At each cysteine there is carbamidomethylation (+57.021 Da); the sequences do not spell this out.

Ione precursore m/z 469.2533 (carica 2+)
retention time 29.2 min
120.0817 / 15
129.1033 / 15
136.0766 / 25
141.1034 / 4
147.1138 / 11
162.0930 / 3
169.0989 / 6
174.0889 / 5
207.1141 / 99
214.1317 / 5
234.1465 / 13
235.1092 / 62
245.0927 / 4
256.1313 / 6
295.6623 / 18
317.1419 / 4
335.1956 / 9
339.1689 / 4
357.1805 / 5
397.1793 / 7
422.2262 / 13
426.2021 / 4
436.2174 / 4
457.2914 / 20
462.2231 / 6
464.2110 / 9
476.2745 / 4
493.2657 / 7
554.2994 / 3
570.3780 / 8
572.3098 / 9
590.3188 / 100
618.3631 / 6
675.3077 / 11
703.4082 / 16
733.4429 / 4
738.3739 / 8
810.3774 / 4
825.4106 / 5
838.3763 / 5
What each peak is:
120.0817  imm. F
129.1033  y1-H2O+
141.1034  internal-PA-CO
147.1138  y1+
169.0989  internal-PA
207.1141  a2+
234.1465  y2+
235.1092  b2+
256.1313  internal-PAS
295.6623  y6++
335.1956  y3+
357.1805  internal-PAST
422.2262  y4+
493.2657  y5+
572.3098  y6-H2O+
590.3188  y6+
703.4082  y7+
Peptide call: SFIPASTSK (confidence 0.99)
Calculated monoisotopic mass: 936.4916 Da | Matched intensity: 72% | Backbone bonds with an ion: 7 of 8 | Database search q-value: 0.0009 | Protein's organism: Trichoplusia ni | Residues the ladder does not order: S1-F2

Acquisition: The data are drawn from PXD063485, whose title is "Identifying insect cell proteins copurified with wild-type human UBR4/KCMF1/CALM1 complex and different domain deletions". The sample under study is from Trichoplusia ni. Digestion was done with trypsin. Instrument: Orbitrap Exploris 480; fragmentation: HCD.